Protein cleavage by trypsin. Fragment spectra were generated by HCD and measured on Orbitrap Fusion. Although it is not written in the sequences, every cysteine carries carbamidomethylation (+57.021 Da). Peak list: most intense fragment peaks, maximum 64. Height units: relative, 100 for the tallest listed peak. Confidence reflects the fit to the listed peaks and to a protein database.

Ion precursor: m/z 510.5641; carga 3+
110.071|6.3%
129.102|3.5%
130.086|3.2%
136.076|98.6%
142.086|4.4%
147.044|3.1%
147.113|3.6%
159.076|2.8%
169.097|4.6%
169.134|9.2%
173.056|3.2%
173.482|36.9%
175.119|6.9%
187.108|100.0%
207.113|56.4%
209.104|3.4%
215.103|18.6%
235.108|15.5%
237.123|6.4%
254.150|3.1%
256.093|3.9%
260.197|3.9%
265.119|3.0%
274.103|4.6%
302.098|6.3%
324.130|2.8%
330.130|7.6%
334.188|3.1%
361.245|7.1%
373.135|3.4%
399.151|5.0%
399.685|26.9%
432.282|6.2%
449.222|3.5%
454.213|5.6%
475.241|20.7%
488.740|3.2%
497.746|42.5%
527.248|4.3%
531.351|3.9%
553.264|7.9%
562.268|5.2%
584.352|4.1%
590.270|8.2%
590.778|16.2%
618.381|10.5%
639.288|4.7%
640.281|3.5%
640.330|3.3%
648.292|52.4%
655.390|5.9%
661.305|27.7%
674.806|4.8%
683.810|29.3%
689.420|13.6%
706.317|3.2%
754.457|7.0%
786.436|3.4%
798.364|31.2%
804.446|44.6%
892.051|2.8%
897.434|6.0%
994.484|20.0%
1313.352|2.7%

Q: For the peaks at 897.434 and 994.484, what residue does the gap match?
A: A gap of 97.050 fits proline (P), residue mass 97.053.

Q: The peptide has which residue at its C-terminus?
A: The residue is arginine (R).

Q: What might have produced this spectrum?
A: YAN[+0.9840]GEPVHADWNR
Estimated confidence: confident

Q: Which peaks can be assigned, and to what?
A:
| m/z | ion |
|---|---|
| 175.119 | y1+ +R |
| 475.241 | y3+ +WN |
| 590.270 | y4+ +D |
| 661.305 | y5+ +A |
| 798.364 | y6+ +H |
| 399.685 | y6++ |
| 897.434 | y7+ +V |
| 449.222 | y7++ |
| 994.484 | y8+ +P |
| 497.746 | y8++ |
| 562.268 | y9++ +E |
| 590.778 | y10++ +G |
| 648.292 | y11++ +N[+0.9840] |
| 683.810 | y12++ +A |
| 235.108 | b2+ +YA |
| 488.740 | y8-H2O++ |
| 553.264 | y9-H2O++ |
| 639.288 | y11-H2O++ |
| 674.806 | y12-H2O++ |
| 207.113 | a2+ |
| 173.056 | internal N[+0.9840]G |
| 209.104 | internal HA |
| 302.098 | internal N[+0.9840]GE |
| 324.130 | internal HAD |
| 334.188 | internal PVH |
| 373.135 | internal AN[+0.9840]GE |
| 399.151 | internal N[+0.9840]GEP |
| 110.071 | immonium H |
| 136.076 | immonium Y |